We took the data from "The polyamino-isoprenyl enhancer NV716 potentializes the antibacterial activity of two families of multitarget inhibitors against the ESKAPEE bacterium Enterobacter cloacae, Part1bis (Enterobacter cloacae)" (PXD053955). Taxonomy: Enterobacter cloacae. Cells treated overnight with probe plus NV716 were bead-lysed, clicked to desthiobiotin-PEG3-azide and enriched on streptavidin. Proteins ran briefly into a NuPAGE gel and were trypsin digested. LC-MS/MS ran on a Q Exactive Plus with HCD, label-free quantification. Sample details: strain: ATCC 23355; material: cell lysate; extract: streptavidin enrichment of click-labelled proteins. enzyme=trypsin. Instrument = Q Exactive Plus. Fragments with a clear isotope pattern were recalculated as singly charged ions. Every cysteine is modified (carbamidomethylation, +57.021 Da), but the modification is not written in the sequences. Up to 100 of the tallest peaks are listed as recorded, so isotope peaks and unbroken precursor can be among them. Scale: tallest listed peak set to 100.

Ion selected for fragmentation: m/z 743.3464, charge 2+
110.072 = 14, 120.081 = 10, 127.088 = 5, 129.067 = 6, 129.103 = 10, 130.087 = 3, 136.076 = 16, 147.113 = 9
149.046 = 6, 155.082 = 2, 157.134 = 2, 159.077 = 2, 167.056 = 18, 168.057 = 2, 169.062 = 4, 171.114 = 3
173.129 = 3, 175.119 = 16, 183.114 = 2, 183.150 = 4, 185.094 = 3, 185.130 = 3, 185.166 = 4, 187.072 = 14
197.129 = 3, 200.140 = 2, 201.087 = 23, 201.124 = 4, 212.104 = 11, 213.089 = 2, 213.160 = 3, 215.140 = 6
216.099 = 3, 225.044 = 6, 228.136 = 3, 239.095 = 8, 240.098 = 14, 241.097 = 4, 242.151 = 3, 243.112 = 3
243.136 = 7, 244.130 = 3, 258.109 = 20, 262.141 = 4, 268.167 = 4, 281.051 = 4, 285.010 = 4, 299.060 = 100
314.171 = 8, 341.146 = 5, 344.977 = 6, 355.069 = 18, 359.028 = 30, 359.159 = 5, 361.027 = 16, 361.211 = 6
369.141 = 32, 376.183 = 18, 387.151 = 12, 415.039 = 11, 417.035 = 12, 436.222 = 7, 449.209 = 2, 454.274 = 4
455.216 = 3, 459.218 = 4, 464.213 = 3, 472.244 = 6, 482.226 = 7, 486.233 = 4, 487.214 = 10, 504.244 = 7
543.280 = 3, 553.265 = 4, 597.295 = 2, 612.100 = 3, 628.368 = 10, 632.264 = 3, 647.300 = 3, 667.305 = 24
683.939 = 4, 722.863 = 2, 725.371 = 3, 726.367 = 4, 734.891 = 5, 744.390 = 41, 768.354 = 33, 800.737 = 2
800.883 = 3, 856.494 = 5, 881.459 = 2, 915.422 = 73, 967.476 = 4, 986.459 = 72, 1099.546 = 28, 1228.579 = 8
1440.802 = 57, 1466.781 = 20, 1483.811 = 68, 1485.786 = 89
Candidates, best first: {"EGAELAFTYQNDK": "near certain, 99%"}
PTMs: none; Formula: C65H96N16O24; Monoisotopic mass: 1484.6783 Da; Bonds covered: 11 of 12; Precursor neutral mass: 1484.678 Da; Residues whose order the peaks leave open: E1-G2
Fragment assignments: 915.42 = y(7); 986.46 = y(8); 768.35 = y(6); 369.14 = b(4)-18; 1099.55 = y(9); 667.31 = y(5); 258.11 = b(3); 376.18 = y(3); 136.08 = immonium Y; 240.10 = b(3)-18; 187.07 = b(2); 387.15 = b(4); 120.08 = immonium F; 487.21 = y(4)-17; 129.10 = y(1)-18; 147.11 = y(1); 1228.58 = y(10); 314.17 = internal AEL; 482.23 = b(5)-18; 504.24 = y(4); 359.16 = y(3)-17; 262.14 = y(2); 169.06 = b(2)-18; 486.23 = y(4)-18; 553.27 = b(6)-18; 130.09 = y(1)-17; 244.13 = y(2)-18; 159.08 = a(2); 449.21 = y(7)-18(2+)